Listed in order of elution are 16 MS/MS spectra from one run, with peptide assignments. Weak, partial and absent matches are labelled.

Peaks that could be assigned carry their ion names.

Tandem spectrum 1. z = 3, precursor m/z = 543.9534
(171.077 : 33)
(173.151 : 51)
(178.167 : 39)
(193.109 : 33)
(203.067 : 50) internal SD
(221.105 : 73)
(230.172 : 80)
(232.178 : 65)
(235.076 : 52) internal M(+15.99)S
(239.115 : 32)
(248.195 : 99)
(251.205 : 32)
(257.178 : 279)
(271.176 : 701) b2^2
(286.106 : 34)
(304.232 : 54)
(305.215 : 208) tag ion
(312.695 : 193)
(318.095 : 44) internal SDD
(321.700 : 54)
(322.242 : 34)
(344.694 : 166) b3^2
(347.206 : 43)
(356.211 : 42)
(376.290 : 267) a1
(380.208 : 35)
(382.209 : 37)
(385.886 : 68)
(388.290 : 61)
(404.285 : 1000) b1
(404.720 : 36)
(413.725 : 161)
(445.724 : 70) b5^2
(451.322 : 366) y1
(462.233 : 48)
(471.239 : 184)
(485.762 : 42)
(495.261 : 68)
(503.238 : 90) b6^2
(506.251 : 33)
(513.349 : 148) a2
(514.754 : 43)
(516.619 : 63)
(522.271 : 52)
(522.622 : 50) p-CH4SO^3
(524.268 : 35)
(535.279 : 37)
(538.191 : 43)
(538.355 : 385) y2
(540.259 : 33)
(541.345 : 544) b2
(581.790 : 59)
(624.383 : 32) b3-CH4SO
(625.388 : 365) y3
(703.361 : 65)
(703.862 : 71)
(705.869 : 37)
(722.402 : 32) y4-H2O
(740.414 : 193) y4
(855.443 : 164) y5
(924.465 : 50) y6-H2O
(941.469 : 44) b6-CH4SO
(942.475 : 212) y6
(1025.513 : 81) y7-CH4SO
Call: (+304.21)-VHM(+15.99)SDDSSK(+304.21)
Match confidence: very strong
Modified residues: a TMTpro tag on the N-terminus, oxidation on M3 and a TMTpro tag on K9; Explained intensity: 67%; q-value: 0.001; Taxon: Mus musculus

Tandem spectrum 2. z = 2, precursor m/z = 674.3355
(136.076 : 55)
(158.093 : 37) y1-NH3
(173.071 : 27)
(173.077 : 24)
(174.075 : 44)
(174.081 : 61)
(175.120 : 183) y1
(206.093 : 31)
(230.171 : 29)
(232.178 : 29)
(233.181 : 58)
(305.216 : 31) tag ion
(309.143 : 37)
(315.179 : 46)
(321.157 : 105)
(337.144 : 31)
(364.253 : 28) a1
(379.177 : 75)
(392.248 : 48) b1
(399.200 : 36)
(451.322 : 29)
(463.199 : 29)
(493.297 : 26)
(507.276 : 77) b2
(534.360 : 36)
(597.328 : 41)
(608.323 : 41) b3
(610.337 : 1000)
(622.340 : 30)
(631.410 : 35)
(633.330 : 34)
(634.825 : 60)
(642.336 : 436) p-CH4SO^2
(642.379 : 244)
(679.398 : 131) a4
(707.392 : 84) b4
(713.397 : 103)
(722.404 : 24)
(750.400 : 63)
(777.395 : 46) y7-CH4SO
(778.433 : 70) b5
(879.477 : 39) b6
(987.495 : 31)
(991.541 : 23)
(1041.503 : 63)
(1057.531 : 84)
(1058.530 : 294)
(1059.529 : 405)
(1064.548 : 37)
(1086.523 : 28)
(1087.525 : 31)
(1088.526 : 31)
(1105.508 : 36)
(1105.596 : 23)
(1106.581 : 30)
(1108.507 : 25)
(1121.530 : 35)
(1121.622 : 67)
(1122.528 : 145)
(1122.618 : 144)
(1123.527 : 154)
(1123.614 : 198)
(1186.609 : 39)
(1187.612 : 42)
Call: (+304.21)-SDTVATM(+15.99)M(+15.99)R
Match confidence: strong
Modified residues: a TMTpro tag on the N-terminus, oxidation on M7 and oxidation on M8; Explained intensity: 22%; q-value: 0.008; Taxon: Mus musculus

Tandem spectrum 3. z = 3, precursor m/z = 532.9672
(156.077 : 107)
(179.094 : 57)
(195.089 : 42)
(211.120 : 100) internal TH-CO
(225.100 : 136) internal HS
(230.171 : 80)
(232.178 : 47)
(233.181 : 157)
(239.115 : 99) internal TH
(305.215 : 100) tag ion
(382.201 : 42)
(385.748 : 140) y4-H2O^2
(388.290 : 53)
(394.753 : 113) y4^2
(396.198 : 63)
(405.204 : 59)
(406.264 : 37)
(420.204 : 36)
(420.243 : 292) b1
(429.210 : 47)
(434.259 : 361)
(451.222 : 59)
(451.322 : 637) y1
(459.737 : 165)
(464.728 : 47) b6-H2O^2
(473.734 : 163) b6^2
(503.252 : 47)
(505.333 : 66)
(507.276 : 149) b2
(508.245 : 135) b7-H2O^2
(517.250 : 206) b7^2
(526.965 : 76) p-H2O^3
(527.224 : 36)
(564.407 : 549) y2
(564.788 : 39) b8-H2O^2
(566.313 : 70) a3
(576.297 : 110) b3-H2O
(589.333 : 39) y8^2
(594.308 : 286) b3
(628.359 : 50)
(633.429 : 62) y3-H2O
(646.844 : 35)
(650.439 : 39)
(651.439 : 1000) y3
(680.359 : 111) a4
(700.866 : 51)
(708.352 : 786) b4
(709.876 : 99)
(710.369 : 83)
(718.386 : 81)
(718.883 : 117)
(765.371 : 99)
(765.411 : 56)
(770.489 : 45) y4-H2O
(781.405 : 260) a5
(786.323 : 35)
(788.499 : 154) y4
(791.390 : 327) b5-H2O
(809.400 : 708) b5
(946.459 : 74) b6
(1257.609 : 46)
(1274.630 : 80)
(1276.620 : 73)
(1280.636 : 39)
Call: (+304.21)-DSSNTHSLK(+304.21)
Match confidence: very strong
Modified residues: a TMTpro tag on the N-terminus and a TMTpro tag on K9; Explained intensity: 73%; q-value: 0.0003

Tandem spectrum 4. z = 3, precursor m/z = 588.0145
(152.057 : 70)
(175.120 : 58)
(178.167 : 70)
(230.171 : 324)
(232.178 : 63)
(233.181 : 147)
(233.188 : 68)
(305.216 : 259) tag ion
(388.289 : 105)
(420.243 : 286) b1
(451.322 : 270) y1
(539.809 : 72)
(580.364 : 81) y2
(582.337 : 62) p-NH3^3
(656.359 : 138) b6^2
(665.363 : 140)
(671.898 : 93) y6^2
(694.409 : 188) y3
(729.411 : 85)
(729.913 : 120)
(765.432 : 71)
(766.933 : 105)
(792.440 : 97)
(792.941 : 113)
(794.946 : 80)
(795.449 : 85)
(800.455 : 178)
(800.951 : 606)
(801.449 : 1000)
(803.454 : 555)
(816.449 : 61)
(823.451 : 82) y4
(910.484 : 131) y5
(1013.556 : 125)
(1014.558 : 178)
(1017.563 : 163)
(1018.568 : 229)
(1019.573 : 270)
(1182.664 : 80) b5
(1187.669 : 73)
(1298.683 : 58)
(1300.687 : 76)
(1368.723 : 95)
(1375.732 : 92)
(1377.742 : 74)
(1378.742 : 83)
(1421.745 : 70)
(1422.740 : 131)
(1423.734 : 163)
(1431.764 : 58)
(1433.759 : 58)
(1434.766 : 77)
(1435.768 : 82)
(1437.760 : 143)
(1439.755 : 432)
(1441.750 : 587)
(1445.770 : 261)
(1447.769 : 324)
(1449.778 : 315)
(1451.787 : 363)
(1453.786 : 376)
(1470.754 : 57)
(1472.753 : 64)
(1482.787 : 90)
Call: (+304.21)-DK(+304.21)SENEK(+304.21)
Match confidence: strong
Modified residues: a TMTpro tag on the N-terminus, a TMTpro tag on K2 and a TMTpro tag on K7; Explained intensity: 15%; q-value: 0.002; Taxon: Mus musculus

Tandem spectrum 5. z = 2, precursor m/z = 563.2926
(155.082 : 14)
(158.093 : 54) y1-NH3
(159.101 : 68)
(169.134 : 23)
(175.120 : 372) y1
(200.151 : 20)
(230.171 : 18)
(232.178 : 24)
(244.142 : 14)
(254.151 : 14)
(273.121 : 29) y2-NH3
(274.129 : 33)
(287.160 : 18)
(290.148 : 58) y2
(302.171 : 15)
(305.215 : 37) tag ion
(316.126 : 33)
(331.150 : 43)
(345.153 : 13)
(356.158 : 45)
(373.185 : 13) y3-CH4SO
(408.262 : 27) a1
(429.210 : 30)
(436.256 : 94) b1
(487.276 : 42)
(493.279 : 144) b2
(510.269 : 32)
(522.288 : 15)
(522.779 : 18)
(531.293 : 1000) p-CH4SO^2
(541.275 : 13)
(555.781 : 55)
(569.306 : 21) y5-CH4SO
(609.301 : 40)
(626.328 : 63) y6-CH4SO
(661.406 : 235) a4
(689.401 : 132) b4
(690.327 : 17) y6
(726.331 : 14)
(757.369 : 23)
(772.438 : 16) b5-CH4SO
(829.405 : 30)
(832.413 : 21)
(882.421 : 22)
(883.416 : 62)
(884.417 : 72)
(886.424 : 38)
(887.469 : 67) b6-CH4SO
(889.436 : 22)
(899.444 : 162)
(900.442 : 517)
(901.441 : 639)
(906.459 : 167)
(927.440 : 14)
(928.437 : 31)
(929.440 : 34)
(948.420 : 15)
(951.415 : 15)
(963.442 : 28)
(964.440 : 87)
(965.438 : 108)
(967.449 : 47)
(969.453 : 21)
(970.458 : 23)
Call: (+304.21)-MGPVM(+15.99)DR
Match confidence: very strong
Modified residues: a TMTpro tag on the N-terminus and oxidation on M5; Explained intensity: 45%; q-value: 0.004; Taxon: Mus musculus

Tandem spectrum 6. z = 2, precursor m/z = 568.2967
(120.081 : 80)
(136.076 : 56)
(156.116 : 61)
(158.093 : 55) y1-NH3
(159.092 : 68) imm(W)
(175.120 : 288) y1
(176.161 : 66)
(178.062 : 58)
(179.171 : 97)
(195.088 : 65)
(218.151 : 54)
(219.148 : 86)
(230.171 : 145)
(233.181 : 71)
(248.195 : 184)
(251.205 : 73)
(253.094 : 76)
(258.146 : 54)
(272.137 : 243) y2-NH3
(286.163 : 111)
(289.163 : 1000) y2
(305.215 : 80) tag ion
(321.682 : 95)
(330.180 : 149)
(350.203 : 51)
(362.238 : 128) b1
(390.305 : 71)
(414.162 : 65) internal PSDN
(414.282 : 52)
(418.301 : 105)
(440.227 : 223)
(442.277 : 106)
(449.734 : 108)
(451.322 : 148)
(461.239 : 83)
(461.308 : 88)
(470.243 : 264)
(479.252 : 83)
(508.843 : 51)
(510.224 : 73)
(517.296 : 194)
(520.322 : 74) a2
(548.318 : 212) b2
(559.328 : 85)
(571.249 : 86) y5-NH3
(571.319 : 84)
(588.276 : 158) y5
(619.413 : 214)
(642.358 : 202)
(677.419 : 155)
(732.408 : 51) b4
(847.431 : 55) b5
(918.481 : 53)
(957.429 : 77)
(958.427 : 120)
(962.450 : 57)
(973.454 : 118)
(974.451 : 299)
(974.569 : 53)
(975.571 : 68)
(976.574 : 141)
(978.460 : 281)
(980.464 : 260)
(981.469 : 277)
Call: (+304.21)-GWPSDNR
Match confidence: strong
Modified residues: a TMTpro tag on the N-terminus; Explained intensity: 31%; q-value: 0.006; Taxon: Mus musculus

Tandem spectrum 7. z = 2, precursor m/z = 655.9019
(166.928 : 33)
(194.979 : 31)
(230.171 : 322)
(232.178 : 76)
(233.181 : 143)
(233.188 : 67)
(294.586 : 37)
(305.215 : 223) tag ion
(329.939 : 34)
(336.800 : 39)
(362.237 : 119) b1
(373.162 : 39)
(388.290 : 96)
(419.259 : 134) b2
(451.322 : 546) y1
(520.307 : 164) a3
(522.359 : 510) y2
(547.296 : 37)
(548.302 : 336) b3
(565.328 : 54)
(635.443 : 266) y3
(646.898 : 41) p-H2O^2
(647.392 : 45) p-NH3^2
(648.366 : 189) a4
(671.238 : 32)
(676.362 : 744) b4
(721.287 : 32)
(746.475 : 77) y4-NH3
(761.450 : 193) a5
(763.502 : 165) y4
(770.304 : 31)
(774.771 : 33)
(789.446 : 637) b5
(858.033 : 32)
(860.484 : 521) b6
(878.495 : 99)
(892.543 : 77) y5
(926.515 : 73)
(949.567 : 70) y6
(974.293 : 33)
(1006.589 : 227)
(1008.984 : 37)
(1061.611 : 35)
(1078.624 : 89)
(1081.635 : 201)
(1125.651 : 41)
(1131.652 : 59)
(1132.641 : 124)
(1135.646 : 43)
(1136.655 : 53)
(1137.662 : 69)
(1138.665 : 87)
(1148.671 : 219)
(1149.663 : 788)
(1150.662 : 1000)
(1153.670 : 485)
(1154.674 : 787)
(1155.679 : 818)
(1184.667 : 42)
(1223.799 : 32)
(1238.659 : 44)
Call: (+304.21)-GGEQLAK(+304.21)
Match confidence: very strong
Modified residues: a TMTpro tag on the N-terminus and a TMTpro tag on K7; Explained intensity: 43%; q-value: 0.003; Taxon: Mus musculus

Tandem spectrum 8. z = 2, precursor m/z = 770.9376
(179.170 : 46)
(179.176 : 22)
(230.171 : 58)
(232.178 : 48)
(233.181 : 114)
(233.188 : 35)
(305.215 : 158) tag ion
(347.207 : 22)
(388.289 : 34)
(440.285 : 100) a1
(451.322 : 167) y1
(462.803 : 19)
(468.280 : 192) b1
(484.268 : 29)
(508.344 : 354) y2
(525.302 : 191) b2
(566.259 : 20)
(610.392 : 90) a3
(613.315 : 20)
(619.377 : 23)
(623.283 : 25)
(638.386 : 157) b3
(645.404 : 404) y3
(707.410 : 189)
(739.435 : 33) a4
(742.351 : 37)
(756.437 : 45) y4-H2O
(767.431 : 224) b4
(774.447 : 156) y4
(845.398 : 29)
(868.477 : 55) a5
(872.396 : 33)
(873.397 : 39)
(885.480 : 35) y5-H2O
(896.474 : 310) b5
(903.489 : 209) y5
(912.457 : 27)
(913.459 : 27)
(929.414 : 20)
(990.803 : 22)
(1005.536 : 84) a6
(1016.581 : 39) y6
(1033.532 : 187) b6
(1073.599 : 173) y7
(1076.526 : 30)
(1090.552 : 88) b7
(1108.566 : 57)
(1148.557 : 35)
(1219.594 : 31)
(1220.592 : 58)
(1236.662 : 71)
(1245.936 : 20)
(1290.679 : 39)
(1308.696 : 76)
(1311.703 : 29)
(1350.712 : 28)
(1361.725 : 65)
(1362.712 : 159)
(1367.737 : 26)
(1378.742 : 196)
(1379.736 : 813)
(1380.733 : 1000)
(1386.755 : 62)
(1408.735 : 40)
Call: (+304.21)-YGIEEHGK(+304.21)
Match confidence: very strong
Modified residues: a TMTpro tag on the N-terminus and a TMTpro tag on K8; Explained intensity: 48%; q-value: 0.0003; Taxon: Mus musculus

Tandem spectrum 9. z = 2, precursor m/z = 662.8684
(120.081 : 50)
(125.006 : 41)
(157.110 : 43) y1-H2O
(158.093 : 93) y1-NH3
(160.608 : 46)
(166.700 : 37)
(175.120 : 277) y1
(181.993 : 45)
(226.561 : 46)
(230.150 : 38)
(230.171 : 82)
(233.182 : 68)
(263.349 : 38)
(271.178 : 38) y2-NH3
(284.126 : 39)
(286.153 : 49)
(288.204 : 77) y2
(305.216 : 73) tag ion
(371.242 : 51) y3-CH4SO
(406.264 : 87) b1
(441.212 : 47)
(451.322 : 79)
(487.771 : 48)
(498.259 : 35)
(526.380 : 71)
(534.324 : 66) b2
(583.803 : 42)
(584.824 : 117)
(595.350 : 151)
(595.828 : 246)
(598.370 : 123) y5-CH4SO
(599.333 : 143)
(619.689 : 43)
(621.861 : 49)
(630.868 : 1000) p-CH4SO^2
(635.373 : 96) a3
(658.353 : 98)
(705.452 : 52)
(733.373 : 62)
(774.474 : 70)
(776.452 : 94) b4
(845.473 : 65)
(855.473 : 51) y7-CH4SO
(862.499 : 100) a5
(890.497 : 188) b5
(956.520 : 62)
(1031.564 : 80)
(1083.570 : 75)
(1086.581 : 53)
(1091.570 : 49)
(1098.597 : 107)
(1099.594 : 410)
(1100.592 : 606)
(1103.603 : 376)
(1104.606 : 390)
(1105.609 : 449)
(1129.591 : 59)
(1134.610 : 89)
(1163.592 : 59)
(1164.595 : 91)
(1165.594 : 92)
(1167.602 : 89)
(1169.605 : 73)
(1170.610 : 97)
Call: (+304.21)-TQELNM(+15.99)LR
Match confidence: strong
Modified residues: a TMTpro tag on the N-terminus and oxidation on M6; Explained intensity: 32%; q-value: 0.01; Taxon: Mus musculus

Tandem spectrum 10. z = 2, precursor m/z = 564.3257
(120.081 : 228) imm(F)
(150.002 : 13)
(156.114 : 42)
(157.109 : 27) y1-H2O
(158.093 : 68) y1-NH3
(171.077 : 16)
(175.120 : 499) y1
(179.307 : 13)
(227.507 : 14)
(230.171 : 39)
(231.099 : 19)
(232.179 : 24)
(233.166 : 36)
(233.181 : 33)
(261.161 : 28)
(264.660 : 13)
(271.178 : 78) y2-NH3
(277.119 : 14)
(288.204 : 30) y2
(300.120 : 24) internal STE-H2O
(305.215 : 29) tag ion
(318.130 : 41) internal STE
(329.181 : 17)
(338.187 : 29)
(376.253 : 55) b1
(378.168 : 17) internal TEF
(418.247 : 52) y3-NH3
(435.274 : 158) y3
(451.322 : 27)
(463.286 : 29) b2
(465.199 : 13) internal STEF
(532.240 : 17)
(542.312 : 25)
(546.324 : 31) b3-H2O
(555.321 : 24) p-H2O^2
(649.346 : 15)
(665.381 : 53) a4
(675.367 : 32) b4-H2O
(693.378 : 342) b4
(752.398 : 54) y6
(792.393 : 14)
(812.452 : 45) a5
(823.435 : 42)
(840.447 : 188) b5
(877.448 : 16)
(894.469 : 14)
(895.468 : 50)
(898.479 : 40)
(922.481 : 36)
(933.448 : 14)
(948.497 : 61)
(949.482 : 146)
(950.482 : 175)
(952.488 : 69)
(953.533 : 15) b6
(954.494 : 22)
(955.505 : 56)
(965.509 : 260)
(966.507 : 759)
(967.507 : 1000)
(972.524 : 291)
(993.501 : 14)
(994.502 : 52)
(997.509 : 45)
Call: (+304.21)-ASTEFLR
Match confidence: strong
Modified residues: a TMTpro tag on the N-terminus; Explained intensity: 37%; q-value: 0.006

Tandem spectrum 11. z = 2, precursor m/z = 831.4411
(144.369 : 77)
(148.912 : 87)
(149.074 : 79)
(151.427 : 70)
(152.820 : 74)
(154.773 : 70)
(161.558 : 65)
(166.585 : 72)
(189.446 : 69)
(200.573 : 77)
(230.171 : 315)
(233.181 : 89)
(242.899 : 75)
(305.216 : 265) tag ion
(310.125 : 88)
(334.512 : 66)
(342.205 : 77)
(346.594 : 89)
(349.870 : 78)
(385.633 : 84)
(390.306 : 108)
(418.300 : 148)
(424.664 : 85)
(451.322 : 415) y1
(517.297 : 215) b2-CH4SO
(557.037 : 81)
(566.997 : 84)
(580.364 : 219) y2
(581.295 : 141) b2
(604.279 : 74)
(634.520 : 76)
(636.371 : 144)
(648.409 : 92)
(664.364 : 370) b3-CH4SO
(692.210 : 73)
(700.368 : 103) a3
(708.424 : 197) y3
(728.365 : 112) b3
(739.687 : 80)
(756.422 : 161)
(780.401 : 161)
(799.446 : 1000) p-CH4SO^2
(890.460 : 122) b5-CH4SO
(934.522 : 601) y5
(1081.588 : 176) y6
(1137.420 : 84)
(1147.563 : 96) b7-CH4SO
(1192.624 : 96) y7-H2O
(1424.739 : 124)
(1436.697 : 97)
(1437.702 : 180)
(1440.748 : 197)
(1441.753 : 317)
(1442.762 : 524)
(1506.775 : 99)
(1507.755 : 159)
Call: (+304.21)-M(+15.99)EFPEQEK(+304.21)
Match confidence: very strong
Modified residues: a TMTpro tag on the N-terminus, oxidation on M1 and a TMTpro tag on K8; Explained intensity: 46%; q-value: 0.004; Taxon: Mus musculus

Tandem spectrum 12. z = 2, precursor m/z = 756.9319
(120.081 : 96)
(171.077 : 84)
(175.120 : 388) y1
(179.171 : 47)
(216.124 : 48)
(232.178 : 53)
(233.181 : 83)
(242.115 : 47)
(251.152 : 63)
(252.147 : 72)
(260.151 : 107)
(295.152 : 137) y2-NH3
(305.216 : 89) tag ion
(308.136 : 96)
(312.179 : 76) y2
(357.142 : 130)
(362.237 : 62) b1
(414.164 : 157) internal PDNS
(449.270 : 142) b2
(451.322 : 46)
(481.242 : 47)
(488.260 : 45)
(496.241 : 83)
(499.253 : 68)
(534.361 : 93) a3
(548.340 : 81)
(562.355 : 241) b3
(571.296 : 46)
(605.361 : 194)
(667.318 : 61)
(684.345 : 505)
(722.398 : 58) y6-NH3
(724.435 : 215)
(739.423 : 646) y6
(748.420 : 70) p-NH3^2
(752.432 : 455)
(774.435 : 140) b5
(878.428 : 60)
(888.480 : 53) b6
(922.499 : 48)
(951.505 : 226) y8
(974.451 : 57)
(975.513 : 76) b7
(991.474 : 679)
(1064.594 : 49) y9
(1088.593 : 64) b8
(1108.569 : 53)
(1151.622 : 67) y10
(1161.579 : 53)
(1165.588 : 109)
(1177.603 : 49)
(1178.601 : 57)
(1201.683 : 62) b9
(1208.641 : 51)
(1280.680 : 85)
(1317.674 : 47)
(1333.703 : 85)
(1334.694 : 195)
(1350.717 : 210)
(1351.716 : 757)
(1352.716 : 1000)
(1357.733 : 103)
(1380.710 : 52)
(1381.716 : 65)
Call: (+304.21)-GSLPDNSILHR
Match confidence: very strong
Modified residues: a TMTpro tag on the N-terminus; Explained intensity: 31%; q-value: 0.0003; Taxon: Mus musculus

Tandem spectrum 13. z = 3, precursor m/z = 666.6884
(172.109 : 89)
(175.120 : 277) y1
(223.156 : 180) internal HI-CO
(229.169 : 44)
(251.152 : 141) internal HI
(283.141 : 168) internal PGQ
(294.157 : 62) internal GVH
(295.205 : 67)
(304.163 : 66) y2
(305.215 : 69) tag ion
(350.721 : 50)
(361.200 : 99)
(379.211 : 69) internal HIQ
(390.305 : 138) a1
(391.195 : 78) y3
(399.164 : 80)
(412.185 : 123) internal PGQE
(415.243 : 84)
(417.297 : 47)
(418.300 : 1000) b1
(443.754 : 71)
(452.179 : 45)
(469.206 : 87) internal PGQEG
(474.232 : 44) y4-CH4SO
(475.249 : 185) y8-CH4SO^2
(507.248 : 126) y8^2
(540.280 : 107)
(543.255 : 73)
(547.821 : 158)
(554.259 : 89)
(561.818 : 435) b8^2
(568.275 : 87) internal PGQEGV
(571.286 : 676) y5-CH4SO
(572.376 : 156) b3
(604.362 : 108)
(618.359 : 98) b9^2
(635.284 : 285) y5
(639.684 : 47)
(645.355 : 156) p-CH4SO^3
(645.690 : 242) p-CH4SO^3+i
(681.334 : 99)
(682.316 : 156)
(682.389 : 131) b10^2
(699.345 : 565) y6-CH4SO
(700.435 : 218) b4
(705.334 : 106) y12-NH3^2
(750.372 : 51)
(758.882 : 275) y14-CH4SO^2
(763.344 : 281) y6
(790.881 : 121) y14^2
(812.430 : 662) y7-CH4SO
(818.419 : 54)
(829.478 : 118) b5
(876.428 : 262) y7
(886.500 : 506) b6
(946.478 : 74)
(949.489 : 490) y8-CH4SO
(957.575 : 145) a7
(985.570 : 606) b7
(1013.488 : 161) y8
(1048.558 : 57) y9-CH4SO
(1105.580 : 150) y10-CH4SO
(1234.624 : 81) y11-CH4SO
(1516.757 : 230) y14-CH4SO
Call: (+304.21)-LPGQEGVHIQPM(+15.99)SER
Match confidence: very strong
Modified residues: a TMTpro tag on the N-terminus and oxidation on M12; Explained intensity: 86%; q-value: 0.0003; Taxon: Mus musculus

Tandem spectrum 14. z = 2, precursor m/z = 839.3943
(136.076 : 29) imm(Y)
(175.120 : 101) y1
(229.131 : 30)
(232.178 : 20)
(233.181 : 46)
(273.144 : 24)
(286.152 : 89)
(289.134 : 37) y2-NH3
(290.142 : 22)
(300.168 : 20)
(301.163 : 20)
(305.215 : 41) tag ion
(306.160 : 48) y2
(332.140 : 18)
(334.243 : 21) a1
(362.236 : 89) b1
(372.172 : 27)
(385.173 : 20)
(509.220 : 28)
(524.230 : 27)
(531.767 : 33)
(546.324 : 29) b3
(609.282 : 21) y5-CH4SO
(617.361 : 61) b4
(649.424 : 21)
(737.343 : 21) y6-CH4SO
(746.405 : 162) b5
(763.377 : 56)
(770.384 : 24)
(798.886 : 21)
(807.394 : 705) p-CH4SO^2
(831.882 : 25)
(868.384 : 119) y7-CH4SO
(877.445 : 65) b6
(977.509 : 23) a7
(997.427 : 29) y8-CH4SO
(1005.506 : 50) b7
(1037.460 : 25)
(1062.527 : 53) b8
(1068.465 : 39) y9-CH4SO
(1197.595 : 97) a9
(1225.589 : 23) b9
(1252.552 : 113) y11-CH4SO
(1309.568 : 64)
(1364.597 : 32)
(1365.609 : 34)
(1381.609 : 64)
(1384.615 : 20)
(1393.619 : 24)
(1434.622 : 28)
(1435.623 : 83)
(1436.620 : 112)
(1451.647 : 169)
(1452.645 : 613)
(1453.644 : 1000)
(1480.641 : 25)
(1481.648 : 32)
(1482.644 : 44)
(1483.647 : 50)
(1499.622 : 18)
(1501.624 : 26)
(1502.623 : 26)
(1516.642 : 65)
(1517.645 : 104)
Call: (+304.21)-GPSAEMQGYM(+15.99)MR
Match confidence: strong
Modified residues: a TMTpro tag on the N-terminus and oxidation on M10; Explained intensity: 38%; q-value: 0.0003; Taxon: Mus musculus

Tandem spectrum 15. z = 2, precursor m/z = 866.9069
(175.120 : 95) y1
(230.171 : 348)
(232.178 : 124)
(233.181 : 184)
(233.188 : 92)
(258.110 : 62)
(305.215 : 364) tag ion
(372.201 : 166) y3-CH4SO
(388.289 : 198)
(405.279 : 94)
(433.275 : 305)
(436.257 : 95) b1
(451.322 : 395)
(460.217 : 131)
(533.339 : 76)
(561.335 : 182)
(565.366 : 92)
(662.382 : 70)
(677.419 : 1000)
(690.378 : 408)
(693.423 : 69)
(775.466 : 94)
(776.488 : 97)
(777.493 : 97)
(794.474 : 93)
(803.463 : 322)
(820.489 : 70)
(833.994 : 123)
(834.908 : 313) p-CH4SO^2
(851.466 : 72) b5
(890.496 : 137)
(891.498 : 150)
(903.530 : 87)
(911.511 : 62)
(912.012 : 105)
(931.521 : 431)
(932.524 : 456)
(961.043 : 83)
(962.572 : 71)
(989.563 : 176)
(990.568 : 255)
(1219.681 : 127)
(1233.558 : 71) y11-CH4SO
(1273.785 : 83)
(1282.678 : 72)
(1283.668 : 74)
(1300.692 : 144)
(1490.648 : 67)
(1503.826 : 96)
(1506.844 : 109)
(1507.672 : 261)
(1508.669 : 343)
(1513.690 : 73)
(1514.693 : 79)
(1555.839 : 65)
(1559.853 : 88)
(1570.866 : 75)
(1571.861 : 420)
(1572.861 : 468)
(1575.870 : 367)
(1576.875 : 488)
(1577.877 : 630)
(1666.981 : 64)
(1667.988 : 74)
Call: (+304.21)-MTISNMEADM(+15.99)NR
Match confidence: weak
Runners-up: (+304.21)-MTISNM(+15.99)EADMNR (very weak)
The peaks do not settle the modification site.
Taxon: Mus musculus

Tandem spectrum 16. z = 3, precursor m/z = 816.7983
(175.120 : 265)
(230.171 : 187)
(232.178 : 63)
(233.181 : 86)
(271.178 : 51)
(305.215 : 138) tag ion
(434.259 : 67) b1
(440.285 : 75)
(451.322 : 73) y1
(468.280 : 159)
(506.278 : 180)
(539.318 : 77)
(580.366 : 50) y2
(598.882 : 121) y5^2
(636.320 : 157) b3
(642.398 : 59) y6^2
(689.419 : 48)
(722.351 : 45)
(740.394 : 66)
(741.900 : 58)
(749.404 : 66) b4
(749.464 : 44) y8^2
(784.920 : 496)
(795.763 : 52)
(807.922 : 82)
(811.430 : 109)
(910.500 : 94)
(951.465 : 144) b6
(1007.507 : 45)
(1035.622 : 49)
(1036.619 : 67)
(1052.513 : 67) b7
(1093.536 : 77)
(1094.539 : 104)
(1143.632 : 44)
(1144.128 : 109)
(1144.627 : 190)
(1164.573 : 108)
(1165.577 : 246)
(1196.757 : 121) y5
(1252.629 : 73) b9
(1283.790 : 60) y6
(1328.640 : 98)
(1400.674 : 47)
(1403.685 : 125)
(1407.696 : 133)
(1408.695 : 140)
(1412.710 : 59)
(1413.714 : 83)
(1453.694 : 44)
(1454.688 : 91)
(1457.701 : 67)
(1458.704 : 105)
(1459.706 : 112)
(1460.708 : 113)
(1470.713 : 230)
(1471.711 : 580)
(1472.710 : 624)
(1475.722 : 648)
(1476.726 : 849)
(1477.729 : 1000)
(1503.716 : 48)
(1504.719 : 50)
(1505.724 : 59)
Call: (+304.21)-ESDLSDTLSPSK(+304.21)EK(+304.21)
Match confidence: strong
Modified residues: a TMTpro tag on the N-terminus, a TMTpro tag on K12 and a TMTpro tag on K14; Explained intensity: 13%; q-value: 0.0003; Taxon: Mus musculus
Likely interfering peptide: (+304.21)-YASNAVSESMIR (2+, m/z 816.43): y1 175.120, y4 506.278, b2 539.318, y6 722.351, b4 740.394, b5 811.430, b6 910.500, y10 1093.536, y11 1164.573

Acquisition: Source species: Mus musculus. Hippocampal tissue fractions run on short gels, in-gel trypsin digestion, TMT18-plex labelling, pooled, basic pH RP fractionation, nano C18 90 min gradient LC-MS/MS on Orbitrap Exploris 480, data-dependent HCD. Conditions of this sample: run type: fraction series; material: hippocampus; fraction: 40. The enzyme used for digestion was trypsin. Spectra were acquired by HCD fragmentation; the instrument was Orbitrap Exploris 480.